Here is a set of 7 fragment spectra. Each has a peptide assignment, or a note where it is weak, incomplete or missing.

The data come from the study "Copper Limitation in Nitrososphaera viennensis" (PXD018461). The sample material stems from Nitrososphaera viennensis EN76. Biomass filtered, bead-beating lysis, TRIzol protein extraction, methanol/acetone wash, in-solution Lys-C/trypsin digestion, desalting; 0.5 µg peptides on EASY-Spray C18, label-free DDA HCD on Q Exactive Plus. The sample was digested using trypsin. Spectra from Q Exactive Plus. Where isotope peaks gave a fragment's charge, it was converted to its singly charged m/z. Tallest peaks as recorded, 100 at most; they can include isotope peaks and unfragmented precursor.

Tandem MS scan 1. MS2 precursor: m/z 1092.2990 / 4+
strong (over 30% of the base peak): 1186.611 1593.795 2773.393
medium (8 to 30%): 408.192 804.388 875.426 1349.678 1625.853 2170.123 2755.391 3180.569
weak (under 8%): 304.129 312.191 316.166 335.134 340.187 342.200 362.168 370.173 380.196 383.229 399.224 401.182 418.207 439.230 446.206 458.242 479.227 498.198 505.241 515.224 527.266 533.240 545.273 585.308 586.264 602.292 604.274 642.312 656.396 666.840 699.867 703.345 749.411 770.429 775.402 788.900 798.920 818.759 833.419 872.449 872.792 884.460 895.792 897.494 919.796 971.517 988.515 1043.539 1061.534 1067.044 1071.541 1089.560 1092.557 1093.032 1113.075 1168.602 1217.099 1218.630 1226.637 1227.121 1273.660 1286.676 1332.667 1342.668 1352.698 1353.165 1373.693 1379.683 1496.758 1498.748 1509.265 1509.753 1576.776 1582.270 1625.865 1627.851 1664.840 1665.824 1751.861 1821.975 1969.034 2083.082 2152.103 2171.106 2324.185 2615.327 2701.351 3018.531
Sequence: VEIGAGDKKKEMPLEPVFNSPGQYSAPFYPTIATTYTYR (confidence 99%)
Residues whose order the peaks leave open: V1-I3, A5-D7, K8-M12, P13-E15, P16-V17, P21-G22, T37-R39
Matched peaks: 439.230 (y3 +TYR) | 602.292 (y4 +Y) | 703.345 (y5 +T) | 804.388 (y6 +T) | 875.426 (y7 +A) | 988.515 (y8 +I) | 1089.560 (y9 +T) | 545.273 (y9^2+) | 1186.611 (y10 +P) | 1349.678 (y11 +Y) | 1496.758 (y12 +F) | 1593.795 (y13 +P) | 1664.840 (y14 +A) | 1751.861 (y15 +S) | 342.200 (b3 +VEI) | 399.224 (b4 +G) | 642.312 (b7 +AGD) | 1286.676 (b12) | 1625.853 (b15 +PLE) | 1821.975 (b17 +PV) | 1969.034 (b18 +F) | 2083.082 (b19 +N) | 2170.123 (b20 +S) | 2324.185 (b22 +PG) | 775.402 (b22^3+) | 1226.637 (b23^2+ +Q) | 2615.327 (b24 +Y) | 872.449 (b24^3+) | 2773.393 (b26 +SA) | 1509.265 (b28^2+ +PF) | 3180.569 (b29 +Y) | 1071.541 (y9-H2O) | 1168.602 (y10-H2O) | 1332.667 (y11-NH3) | 666.840 (y11-NH3^2+) | 1576.776 (y13-NH3) | 788.900 (y13-NH3^2+) | 2152.103 (b20-H2O) | 1342.668 (b25-H2O^2+) | 2755.391 (b26-H2O) | 1582.270 (b29-NH3^2+) | 312.191 (internal PTI) | 316.166 (internal APF) | 340.187 (internal PLE) | 362.168 (internal YPT) | 370.173 (internal SPGQ) | 383.229 (internal PTIA) | 408.192 (internal PFY) | 446.206 (internal FNSP) | 458.242 (internal PVFN) | 479.227 (internal APFY) | 505.241 (internal PFYP) | 604.274 (internal PGQYSA)

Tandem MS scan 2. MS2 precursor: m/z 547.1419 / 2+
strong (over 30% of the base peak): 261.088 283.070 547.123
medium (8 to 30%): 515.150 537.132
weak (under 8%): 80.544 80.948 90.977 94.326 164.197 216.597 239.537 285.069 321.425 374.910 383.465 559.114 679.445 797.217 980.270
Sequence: no peptide assigned

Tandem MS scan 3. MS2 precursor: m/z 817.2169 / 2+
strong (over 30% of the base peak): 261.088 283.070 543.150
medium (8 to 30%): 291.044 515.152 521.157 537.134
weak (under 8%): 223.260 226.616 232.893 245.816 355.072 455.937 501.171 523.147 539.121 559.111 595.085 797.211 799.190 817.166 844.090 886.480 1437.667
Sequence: not identified

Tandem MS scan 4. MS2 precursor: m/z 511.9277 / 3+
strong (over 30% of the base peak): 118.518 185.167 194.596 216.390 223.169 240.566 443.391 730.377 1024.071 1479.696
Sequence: none found

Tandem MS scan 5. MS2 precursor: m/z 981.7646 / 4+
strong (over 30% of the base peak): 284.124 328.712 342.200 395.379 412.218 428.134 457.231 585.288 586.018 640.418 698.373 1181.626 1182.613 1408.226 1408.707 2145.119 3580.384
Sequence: DLIDQLPSLNPGEAVFAGQWVNLPTFVRADEVKER (confidence 60%); none of these (confidence 40%)
Matched peaks: 1181.626 (y20^2+) | 1408.226 (y25^2+) | 342.200 (b3 +DLI) | 457.231 (b4 +D) | 585.288 (b5 +Q) | 698.373 (b6 +L) | 284.124 (internal PGE) | 412.218 (internal PSLN)

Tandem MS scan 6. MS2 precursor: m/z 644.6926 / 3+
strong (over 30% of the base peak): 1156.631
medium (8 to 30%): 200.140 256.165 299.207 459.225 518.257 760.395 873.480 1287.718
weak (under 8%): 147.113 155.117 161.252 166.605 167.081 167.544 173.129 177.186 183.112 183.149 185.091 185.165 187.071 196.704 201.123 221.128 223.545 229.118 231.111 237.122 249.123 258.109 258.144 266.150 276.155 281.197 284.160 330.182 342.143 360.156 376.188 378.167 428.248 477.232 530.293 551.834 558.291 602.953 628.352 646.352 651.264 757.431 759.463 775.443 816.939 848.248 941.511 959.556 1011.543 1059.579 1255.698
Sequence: AKVEFTVPSVLNKGQGEK picked at isotope +1 (confidence 90%)
Residues whose order the peaks leave open: A1-K2, F5-T6, S9-V10, G14-G16
Matched peaks: 147.113 (y1 +K) | 276.155 (y2 +E) | 518.257 (y5 +GQG) | 646.352 (y6 +K) | 760.395 (y7 +N) | 873.480 (y8 +L) | 1059.579 (y10 +SV) | 530.293 (y10^2+) | 1156.631 (y11 +P) | 1255.698 (y12 +V) | 628.352 (y12^2+) | 816.939 (y15^2+ +EFT) | 200.140 (b2 +AK) | 299.207 (b3 +V) | 428.248 (b4 +E) | 258.144 (y2-H2O) | 183.112 (b2-NH3) | 281.197 (b3-H2O) | 558.291 (b5-NH3) | 757.431 (b7-H2O) | 941.511 (b9-H2O) | 167.081 (internal PS-H2O) | 173.129 (internal TV-CO) | 185.091 (internal PS) | 187.071 (internal GE) | 201.123 (internal TV) | 221.128 (internal FT-CO) | 229.118 (internal VE) | 231.111 (internal FT-H2O) | 249.123 (internal FT) | 266.150 (internal VPS-H2O) | 284.160 (internal VPS) | 360.156 (internal EFT-H2O) | 376.188 (internal VEF) | 378.167 (internal EFT) | 477.232 (internal VEFT)

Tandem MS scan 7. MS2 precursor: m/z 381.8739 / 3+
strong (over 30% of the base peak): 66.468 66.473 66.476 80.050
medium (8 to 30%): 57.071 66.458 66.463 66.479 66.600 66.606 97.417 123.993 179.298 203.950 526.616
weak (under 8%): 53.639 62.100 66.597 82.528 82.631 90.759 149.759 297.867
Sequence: no reliable match